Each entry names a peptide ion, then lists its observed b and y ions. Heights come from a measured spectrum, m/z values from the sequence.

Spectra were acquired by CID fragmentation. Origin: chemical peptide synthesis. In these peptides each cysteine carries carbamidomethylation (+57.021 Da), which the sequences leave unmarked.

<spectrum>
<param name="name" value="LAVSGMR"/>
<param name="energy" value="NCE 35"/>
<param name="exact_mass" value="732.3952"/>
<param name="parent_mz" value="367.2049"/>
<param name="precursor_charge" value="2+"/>
<m_z>175.119 185.128 275.144 284.197 306.159 310.663 363.181 371.229 428.250 450.213 549.281 559.291 620.318</m_z>
<abundance>5 49 9 15 1 1 5 1 1 41 100 1 8</abundance>
<label>"y1" "b2" "y5(2+)" "b3" "y2" "y6(2+)" "y3" "b4" "b5" "y4" "y5" "b6" "y6"</label>
</spectrum>

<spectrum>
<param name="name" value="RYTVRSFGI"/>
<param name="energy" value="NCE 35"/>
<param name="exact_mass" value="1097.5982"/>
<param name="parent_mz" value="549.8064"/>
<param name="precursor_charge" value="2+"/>
<m_z>189.123 290.166 320.172 336.192 338.698 339.700 382.214 390.224 421.219 423.224 455.748 520.288 579.325 676.389 678.393 763.421 779.441 942.504 967.511</m_z>
<abundance>23 1 7 6 68 1 31 1 11 4 15 56 6 4 16 1 55 100 1</abundance>
<label>"y2" "y5(2+)" "b2" "y3" "b5(2+)" "y6(2+)" "b6(2+)" "y7(2+)" "b3" "y4" "b7(2+)" "b4" "y5" "b5" "y6" "b6" "y7" "y8" "b8"</label>
</spectrum>

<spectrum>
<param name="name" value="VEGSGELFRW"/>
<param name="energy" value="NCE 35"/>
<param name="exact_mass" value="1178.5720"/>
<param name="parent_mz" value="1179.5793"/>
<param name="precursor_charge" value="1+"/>
<m_z>361.198 373.172 508.267 559.236 621.351 672.320 750.393 807.415 819.388 894.447 951.468 975.489 1080.511</m_z>
<abundance>1 1 2 1 19 2 2 2 1 2 100 35 1</abundance>
<label>"y2" "b4" "y3" "b6" "y4" "b7" "y5" "y6" "b8" "y7" "y8" "b9" "y9"</label>
</spectrum>

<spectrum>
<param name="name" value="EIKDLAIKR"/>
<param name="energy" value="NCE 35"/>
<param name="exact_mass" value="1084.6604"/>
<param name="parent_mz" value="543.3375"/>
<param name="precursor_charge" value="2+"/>
<m_z>175.119 243.134 244.171 300.174 303.214 358.227 371.229 392.234 416.298 422.274 456.282 478.816 486.256 487.335 599.340 600.419 670.377 715.446 783.461 843.541 911.556 956.625</m_z>
<abundance>89 26 6 7 30 9 10 43 33 100 16 99 52 47 13 98 13 84 11 41 25 2</abundance>
<label>"y1" "b2" "y4(2+)" "b5(2+)" "y2" "y6(2+)" "b3" "b7(2+)" "y3" "y7(2+)" "b8(2+)" "y8(2+)" "b4" "y4" "b5" "y5" "b6" "y6" "b7" "y7" "b8" "y8"</label>
</spectrum>

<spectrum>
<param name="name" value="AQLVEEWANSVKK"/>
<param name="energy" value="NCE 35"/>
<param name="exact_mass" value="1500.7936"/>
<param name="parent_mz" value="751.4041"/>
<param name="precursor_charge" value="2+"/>
<m_z>275.208 313.187 374.276 412.255 461.308 481.259 541.298 575.351 595.314 646.388 651.856 670.341 678.351 715.886 832.468 856.420 927.457 961.510 1041.500 1090.553 1128.532 1189.621 1227.600 1302.705 1355.695</m_z>
<abundance>6 39 8 13 14 5 12 24 23 36 100 14 12 33 52 8 11 57 14 89 14 55 6 31 12</abundance>
<label>"y2" "b3" "y3" "b4" "y4" "y8(2+)" "b5" "y5" "y10(2+)" "y6" "y11(2+)" "b6" "b12(2+)" "y12(2+)" "y7" "b7" "b8" "y8" "b9" "y9" "b10" "y10" "b11" "y11" "b12"</label>
</spectrum>

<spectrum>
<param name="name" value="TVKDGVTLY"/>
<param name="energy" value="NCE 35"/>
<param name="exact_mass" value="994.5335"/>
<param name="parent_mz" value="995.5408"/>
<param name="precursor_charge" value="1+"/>
<m_z>295.165 329.218 396.213 444.245 495.281 501.267 552.303 600.335 667.330 701.383 795.425 814.467 894.493</m_z>
<abundance>1 1 1 15 1 14 2 29 2 13 37 100 1</abundance>
<label>"y2" "b3" "y3" "b4" "y4" "b5" "y5" "b6" "y6" "b7" "y7" "b8" "y8"</label>
</spectrum>

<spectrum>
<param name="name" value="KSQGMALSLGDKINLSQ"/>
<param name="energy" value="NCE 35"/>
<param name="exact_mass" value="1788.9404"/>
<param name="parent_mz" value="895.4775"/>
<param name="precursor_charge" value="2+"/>
<m_z>344.193 347.193 401.214 402.208 461.235 487.260 494.277 532.255 574.320 594.335 603.292 608.821 665.363 695.374 702.414 716.376 722.385 778.927 803.408 817.441 822.443 831.430 874.463 916.492 973.514 987.547 1074.579 1088.541 1187.663 1216.635 1258.700 1329.719 1389.741 1443.762 1446.762 1556.846 1574.821 1643.879 1661.853</m_z>
<abundance>2 2 1 1 3 3 1 11 5 1 12 1 7 1 21 43 18 44 23 10 100 31 36 29 8 15 33 29 16 13 14 21 2 7 9 3 1 5 4</abundance>
<label>"b3" "y3" "b4" "b8(2+)" "y4" "b10(2+)" "y9(2+)" "b5" "y5" "y11(2+)" "b6" "b12(2+)" "b13(2+)" "y13(2+)" "y6" "b7" "b14(2+)" "b15(2+)" "b8" "y7" "b16(2+)" "y16(2+)" "y8" "b9" "b10" "y9" "y10" "b11" "y11" "b12" "y12" "b13" "y13" "b14" "y14" "b15" "y15" "b16" "y16"</label>
</spectrum>

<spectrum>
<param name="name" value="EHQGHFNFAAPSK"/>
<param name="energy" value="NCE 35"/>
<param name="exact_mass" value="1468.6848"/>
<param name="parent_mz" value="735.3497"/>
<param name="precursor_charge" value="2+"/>
<m_z>234.145 267.109 331.198 395.167 402.235 441.229 452.189 473.272 499.217 509.759 538.270 570.255 589.248 602.299 618.781 620.340 662.297 736.316 850.359 881.452 997.427 1018.510 1068.465 1075.532 1139.502 1203.591 1236.554 1323.587 1340.649</m_z>
<abundance>6 21 97 10 36 2 7 15 3 7 4 11 17 30 5 28 17 1 7 30 11 26 29 60 100 36 3 7 2</abundance>
<label>"y2" "b2" "y3" "b3" "y4" "y8(2+)" "b4" "y5" "b8(2+)" "y9(2+)" "y10(2+)" "b10(2+)" "b5" "y11(2+)" "b11(2+)" "y6" "b12(2+)" "b6" "b7" "y8" "b8" "y9" "b9" "y10" "b10" "y11" "b11" "b12" "y12"</label>
</spectrum>

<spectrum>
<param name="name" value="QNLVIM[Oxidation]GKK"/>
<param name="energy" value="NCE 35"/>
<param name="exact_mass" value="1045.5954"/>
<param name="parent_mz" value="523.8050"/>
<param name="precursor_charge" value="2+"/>
<m_z>147.113 240.136 243.109 275.208 332.229 346.212 356.193 402.754 455.261 479.265 568.345 592.349 691.417 715.381 772.402 804.501 900.497 918.544</m_z>
<abundance>1 14 12 6 11 7 25 9 12 31 1 53 39 9 84 36 40 100</abundance>
<label>"y1" "y4(2+)" "b2" "y2" "y3" "y6(2+)" "b3" "y7(2+)" "b4" "y4" "b5" "y5" "y6" "b6" "b7" "y7" "b8" "y8"</label>
</spectrum>

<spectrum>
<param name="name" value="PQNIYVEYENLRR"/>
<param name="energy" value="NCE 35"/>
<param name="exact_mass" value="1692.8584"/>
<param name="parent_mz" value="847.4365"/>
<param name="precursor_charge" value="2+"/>
<m_z>331.220 340.162 444.304 453.246 490.251 558.347 616.309 621.317 677.859 687.390 715.377 734.881 760.381 798.910 850.453 979.496 1007.483 1078.564 1136.526 1241.627 1250.569 1354.711 1363.653 1468.754 1519.754</m_z>
<abundance>3 80 7 53 5 62 28 14 32 25 19 64 5 31 2 33 10 28 20 42 5 6 7 10 100</abundance>
<label>"y2" "b3" "y3" "b4" "y7(2+)" "y4" "b5" "y9(2+)" "y10(2+)" "y5" "b6" "y11(2+)" "b12(2+)" "y12(2+)" "y6" "y7" "b8" "y8" "b9" "y9" "b10" "y10" "b11" "y11" "b12"</label>
</spectrum>

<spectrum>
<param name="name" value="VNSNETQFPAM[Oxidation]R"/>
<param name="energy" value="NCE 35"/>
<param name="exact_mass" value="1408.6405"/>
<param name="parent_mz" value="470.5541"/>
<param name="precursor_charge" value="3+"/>
<m_z>175.119 197.099 214.119 245.626 301.151 319.160 322.154 383.189 393.191 415.194 433.713 490.244 498.234 544.236 555.256 598.772 637.313 645.284 655.793 765.371 773.342 920.411</m_z>
<abundance>3 1 6 50 2 25 2 11 8 1 11 100 2 5 4 4 27 3 2 4 9 5</abundance>
<label>"y1" "y3(2+)" "b2" "y4(2+)" "b3" "y5(2+)" "y2" "y6(2+)" "y3" "b4" "y7(2+)" "y4" "y8(2+)" "b5" "y9(2+)" "y10(2+)" "y5" "b6" "y11(2+)" "y6" "b7" "b8"</label>
</spectrum>